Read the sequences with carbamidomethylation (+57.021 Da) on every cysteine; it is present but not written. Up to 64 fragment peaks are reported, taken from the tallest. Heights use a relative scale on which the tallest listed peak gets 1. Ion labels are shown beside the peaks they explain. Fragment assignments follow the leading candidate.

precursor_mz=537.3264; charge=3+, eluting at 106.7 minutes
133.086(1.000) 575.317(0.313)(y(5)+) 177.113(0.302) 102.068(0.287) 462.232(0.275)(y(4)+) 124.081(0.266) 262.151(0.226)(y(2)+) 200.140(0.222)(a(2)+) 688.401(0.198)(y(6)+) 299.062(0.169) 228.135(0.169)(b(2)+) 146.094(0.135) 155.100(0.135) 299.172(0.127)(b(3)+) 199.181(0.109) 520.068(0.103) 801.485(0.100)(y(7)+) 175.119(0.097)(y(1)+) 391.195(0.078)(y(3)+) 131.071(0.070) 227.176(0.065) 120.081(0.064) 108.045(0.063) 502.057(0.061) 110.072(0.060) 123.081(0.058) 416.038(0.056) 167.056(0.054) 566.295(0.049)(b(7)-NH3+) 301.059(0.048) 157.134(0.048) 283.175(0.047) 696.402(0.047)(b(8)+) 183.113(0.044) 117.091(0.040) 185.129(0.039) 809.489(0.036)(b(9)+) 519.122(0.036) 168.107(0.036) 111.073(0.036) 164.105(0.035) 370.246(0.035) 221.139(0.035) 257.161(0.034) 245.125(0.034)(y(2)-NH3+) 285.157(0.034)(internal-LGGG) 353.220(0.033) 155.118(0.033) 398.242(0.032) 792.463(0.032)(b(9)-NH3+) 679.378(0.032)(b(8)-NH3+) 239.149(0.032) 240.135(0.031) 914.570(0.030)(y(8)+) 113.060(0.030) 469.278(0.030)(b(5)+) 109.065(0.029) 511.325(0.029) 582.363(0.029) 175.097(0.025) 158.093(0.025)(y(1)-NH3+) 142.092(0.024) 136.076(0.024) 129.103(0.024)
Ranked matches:
1) NLALGGGLLLLLAESR (0.99)
Modified residues: none; Formula: C72H128N20O21; Monoisotopic mass: 1608.9563 Da; Share of listed intensity explained: 35%; Protein match: Surfeit locus protein 4 (SURF4, O15260); Protein's organism: Homo sapiens; Measured neutral mass: 1608.957 Da

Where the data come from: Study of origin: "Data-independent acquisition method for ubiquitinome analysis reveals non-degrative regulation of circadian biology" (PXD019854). This one is from Homo sapiens. Conditions of this sample: strain: U2OS; material: cells; treatment: MG132 (proteasome inhibitor); dose: 10 µM; time: 4 h; medium: DMEM with 10% fetal bovine serum; extract: diGly (K-ε-GG) antibody enrichment; fraction: pool P1. enzyme=trypsin. Note that the data were acquired on Q Exactive with HCD fragmentation.